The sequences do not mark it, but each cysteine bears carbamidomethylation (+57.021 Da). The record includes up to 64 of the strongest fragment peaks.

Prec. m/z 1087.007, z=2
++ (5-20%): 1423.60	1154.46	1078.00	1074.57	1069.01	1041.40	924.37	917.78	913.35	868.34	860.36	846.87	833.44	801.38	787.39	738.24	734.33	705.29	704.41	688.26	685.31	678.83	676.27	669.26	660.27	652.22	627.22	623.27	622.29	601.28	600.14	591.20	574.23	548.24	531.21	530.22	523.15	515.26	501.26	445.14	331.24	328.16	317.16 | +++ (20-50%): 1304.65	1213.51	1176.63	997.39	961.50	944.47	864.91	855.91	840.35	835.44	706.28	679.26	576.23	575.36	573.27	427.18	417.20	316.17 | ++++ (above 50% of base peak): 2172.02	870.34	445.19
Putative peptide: SDLEMQ[+0.9840]YETLQEELMALK picked at isotope +1
How sure: 0.85
Runners-up: SDLEMQ[+0.9840]YETLQ[+0.9840]EELMALK (confidence 0.05)
The extra dalton could be deamidation or an isotope peak.
PTMs: deamidation on Q6
Calculated mass: 2171.0014 Da
Backbone bonds with an ion: 11 of 17
Protein match: Keratin, type I cytoskeletal 9 (KRT9, P35527)
Observed mass: 2171.999 Da (M+1 peak)
Stretches of unproven order: S1-E4, L14-M15, A16-K18
Fragment assignments for the first candidate: [(316.17, "int LMA"), (331.24, "y3"), (417.20, "a4"), (427.18, "b4-H2O"), (445.19, "b4"), (548.24, "a5"), (575.36, "y5"), (576.23, "b5"), (688.26, "b6-NH3"), (704.41, "y6"), (705.29, "b6"), (833.44, "y7"), (840.35, "a7"), (855.91, "y14-NH3++"), (868.34, "b7"), (944.47, "y8-NH3"), (961.50, "y8"), (997.39, "b8"), (1074.57, "y9"), (1078.00, "prec-NH3++"), (1304.65, "y11"), (2172.02, "prec")]

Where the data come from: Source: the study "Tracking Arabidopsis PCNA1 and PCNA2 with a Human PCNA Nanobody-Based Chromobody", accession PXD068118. Organism: Arabidopsis thaliana. The sample: material: flower buds; treatment: pull-down with RFP-Trap; extract: formaldehyde cross-linked RFP-Trap immunoprecipitate. Proteins were digested with trypsin. The mass spectrometer was timsTOF Pro 2.